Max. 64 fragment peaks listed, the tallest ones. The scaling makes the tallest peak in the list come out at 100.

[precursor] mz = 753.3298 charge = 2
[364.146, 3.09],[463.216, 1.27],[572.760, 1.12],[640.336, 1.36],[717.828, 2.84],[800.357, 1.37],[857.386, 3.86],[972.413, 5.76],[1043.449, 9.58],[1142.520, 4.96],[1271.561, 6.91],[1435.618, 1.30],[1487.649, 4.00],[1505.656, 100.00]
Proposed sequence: AYEVADGC[+57.0215]HDQIK, probability 99%
Modifications: carbamidomethylation on C8
Intensity explained: 94%
Backbone bonds with an ion: 7 of 12
Protein match: Carboxypeptidase (PDIGIT_LOCUS4677, A0A9W4UCA2)
Protein positions: 289-301
Taxon: Periconia digitata
Specificity: one end was not made by the enzyme
Residues the ladder does not order: A1-Y2, H9-K13
Fragment matches:
364.146 b3
463.216 b4
640.336 y5
800.357 y6
857.386 y7
972.413 y8
1043.449 y9
1142.520 y10
1271.561 y11
1505.656 precursor

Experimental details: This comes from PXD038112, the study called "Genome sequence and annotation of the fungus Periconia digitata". This one is from Periconia digitata. Sample details: strain: Y3 (CNCM I-4278); material: mycelium. Digested with trypsin. The instrument in this experiment was timsTOF Pro.